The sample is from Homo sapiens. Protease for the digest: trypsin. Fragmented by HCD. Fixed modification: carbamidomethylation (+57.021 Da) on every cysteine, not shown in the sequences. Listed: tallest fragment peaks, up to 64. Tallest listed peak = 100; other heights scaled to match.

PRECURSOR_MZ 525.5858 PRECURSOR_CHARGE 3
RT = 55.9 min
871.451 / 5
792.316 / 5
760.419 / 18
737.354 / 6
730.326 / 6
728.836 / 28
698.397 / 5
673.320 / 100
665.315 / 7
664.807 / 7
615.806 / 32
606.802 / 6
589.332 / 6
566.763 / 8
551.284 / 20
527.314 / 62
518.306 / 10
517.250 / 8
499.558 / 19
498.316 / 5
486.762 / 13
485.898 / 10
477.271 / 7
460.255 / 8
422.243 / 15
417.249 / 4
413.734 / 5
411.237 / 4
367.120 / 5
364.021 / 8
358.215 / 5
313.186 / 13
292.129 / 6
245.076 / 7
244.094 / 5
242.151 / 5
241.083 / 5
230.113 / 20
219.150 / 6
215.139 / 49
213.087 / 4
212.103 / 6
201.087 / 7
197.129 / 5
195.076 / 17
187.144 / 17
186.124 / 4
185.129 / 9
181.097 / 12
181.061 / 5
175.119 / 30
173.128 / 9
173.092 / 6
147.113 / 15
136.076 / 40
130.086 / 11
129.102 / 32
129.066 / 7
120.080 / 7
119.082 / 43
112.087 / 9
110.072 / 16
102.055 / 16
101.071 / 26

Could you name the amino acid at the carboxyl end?
Arginine, symbol R.

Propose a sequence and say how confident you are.
TQDEEEQAEALRR, 0.99

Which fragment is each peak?
y1+ (175.119), y6++ (358.215), y7++ (422.243), y8++ (486.762), y9++ (551.284), y10++ (615.806), y11++ (673.320), y12++ (737.354), b2+ (230.113), y4-NH3+ (498.316), y6-NH3+ (698.397), y7-NH3++ (413.734), y10-H2O++ (606.802), y11-NH3++ (664.807), y12-NH3++ (728.836), b2-H2O+ (212.103), b2-NH3+ (213.087), Q immonium (101.071), E immonium (102.055), R-NH3 immonium (112.087)

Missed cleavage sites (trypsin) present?
1, C-terminal to R12.